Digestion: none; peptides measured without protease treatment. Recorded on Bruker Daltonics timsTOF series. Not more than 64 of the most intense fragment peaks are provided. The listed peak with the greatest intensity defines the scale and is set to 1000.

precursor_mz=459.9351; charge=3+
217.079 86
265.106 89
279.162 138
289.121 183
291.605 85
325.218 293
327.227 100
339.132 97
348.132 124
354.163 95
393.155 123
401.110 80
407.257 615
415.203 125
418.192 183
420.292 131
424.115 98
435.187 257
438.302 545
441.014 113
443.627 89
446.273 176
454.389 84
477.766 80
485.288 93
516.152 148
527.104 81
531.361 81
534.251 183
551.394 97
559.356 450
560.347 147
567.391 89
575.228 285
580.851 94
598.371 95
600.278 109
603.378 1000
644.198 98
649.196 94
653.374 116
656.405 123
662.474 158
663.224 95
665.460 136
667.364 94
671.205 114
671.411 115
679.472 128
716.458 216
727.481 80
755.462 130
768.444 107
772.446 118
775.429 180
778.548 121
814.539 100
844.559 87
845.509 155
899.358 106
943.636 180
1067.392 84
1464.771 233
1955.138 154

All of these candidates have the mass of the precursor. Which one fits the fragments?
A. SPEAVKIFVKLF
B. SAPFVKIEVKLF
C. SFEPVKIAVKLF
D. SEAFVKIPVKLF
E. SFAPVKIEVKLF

(D)
A count of matched b and y ions gives 2 for A, 2 for B, 2 for C, 10 for D and 2 for E.

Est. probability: 99%
Annotation:
* 603.378 = y5
* 407.257 = y3
* 438.302 = internal VKIP
* 325.218 = internal PVK
* 435.187 = b4
* 716.458 = y6
* 534.251 = b5
* 775.429 = b7
* 943.636 = y8
* 446.273 = internal AFVK
* 279.162 = y2
* 844.559 = y7
* 217.079 = b2
* 477.766 = b9-NH3++